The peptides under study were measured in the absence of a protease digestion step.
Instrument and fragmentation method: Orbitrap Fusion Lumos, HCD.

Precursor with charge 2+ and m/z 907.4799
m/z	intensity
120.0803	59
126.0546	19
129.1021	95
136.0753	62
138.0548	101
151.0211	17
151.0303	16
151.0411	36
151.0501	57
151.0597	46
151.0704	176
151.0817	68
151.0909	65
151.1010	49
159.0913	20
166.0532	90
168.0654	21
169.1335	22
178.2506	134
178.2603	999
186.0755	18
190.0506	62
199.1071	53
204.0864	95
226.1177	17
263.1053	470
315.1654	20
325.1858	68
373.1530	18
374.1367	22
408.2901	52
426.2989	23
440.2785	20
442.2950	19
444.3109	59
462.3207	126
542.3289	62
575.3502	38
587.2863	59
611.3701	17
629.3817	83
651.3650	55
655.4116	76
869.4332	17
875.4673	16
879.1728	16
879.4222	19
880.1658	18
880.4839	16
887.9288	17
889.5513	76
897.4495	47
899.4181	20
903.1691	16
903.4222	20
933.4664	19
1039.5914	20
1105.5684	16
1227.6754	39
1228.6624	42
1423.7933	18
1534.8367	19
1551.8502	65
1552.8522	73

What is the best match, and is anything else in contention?
SNIKVLPTWSTPVQPM[+15.9949] (confidence 0.99)

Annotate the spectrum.
ion	m/z
y1	166.05
y2	263.11
y5	587.29
b3	315.17
b5	542.33
b6	655.41
b9	1039.59
b11	1227.68
b13	1423.79
b14	1551.85
y2-CH4SO	199.11
y3-H2O	373.15
y3-NH3	374.14
y8-CH4SO	897.45
b14-NH3	1534.84
internal PVQ	325.19
immonium W	159.09
b14 13C	1552.85

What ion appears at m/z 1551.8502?
The peak at m/z 1551.8502 comes from b14, that is, the first 14 residues (SNIKVLPTWSTPVQ), charge 1+.

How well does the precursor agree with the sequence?
Computed m/z 907.4795, giving +0.5 ppm error.

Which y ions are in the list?
y1, y2 and y5.